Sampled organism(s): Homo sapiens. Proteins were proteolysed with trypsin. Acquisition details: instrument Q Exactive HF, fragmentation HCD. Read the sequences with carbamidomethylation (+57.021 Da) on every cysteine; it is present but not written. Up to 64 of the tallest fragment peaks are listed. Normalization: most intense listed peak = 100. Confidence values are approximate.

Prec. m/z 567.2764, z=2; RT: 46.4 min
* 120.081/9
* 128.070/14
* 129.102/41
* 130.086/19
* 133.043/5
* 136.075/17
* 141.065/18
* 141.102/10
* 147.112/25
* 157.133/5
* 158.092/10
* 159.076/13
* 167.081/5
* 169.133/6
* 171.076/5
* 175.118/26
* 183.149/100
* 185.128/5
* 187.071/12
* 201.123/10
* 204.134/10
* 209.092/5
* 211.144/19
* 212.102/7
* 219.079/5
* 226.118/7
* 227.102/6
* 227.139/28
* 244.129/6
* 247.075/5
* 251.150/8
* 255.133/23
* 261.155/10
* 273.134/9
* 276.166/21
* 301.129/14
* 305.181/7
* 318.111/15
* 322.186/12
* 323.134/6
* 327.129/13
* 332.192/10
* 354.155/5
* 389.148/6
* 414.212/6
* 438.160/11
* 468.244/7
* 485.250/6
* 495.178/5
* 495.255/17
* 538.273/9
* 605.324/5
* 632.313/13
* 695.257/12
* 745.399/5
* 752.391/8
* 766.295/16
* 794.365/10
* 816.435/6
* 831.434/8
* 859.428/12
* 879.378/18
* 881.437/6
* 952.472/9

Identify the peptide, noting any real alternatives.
{"ADMALHYANK": "99%"}

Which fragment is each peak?
129.102,y1-H2O
130.086,y1-NH3
136.075,imm Y
147.112,y1
159.076,a2
187.071,b2
244.129,y2-NH3
261.155,y2
318.111,b3
322.186,internal-ALH
332.192,y3
389.148,b4
414.212,internal-LHY
485.250,internal-ALHY
495.255,y4
632.313,y5
745.399,y6
816.435,y7

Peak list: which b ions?
b2, b3 and b4.

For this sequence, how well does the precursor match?
The calculated m/z is 567.2740, so the error is +4.2 ppm.

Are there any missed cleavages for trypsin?
There are none.